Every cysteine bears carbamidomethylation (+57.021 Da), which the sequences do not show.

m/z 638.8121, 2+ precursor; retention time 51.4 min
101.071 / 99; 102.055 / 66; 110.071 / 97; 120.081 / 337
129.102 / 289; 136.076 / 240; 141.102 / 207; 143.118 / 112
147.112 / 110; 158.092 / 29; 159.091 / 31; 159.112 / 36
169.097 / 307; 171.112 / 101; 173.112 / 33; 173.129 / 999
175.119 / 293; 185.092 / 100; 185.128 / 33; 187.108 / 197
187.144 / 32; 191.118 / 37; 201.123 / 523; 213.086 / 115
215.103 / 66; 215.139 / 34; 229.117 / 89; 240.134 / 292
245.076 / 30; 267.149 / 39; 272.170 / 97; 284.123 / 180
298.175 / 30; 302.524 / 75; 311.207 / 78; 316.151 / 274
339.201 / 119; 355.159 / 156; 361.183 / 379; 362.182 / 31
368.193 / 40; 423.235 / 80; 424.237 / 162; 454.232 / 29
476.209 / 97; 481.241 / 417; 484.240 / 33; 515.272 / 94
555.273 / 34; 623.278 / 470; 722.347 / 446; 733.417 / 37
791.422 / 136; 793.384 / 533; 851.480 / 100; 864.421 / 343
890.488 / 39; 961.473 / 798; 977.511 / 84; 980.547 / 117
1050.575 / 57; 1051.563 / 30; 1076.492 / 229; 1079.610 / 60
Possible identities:
- SLDPAAVFDGER (high, 99%)
Modified residues: none
Elemental formula: C55H85N15O20
Precursor mass error: +0.1 ppm
Bond coverage: 9 of 11
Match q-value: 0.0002
Protein: Aminopeptidase N (FRAAL1858, Q0RPM3)
Position in protein: 70-81
Residues whose order the peaks leave open: S1-L2, G10-E11
Peaks accounted for: E immonium = 102.055, F immonium = 120.081, internal PA-CO = 141.102, internal AV-CO = 143.118, y1-NH3 = 158.092, internal PA = 169.097, internal AV = 171.112, a2 = 173.129, y1 = 175.119, internal DP-CO = 185.092, b2 = 201.123, internal DP = 213.086, internal LD = 229.117, internal PAA = 240.134, internal DPA = 284.123, b3 = 316.151, internal PAAV = 339.201, internal DPAA = 355.159, y3 = 361.183, y4 = 476.209, y9^2+ = 481.241, b5 = 484.240, b6 = 555.273, y5 = 623.278, y6 = 722.347, y7 = 793.384, y8 = 864.421, y9 = 961.473, y10 = 1076.492

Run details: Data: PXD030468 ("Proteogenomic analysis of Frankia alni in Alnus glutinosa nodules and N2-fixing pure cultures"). The sample under study is from Frankia alni. Sample conditions: strain: ACN14a. Digestion was done with trypsin. Instrument = Q Exactive HF.